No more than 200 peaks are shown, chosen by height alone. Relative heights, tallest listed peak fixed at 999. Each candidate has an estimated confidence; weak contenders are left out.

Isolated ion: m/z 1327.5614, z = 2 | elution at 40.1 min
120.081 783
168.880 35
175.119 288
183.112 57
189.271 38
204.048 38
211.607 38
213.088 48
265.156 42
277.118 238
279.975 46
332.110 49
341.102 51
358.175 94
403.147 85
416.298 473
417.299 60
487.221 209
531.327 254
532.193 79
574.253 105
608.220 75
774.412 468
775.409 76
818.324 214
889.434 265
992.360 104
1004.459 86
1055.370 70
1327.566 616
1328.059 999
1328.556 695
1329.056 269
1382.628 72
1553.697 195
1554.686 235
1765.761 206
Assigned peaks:
- 175.119: y1 +R
- 416.298: y3 +LK
- 531.327: y4 +D
- 774.412: y6 +QD
- 889.434: y7 +D
- 1004.459: y8 +D
- 1382.628: y11 +SYQ
- 1553.697: y13 +GN
- 1765.761: y15 +PD
- 358.175: b3 +(pyro)-QVF
- 487.221: b4 +E
- 574.253: b5 +S
- 818.324: b7 +DE
- 183.112: a2
- 1327.566: parent(2+)
- 213.088: internal PD
- 277.118: internal FE
- 332.110: internal ESD
- 403.147: internal SDEA
- 120.081: imm(F)
- 417.299: y3 iso1
- 775.409: y6 iso1
- 1328.059: parent(2+) iso1
- 1328.556: parent(2+) iso2
- 1329.056: parent(2+) iso3
First choice: (pyro)-QVFESDEAPDGNSYQDDQDDLKR
ID confidence: 0.99
Alternatives: nothing close
Mods: cyclisation to pyroglutamate on the N-terminus; Matched intensity: 89%; Measured neutral mass: 2653.108 Da

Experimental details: Species of origin: Homo sapiens. Enzyme: trypsin. The fragments were produced by HCD.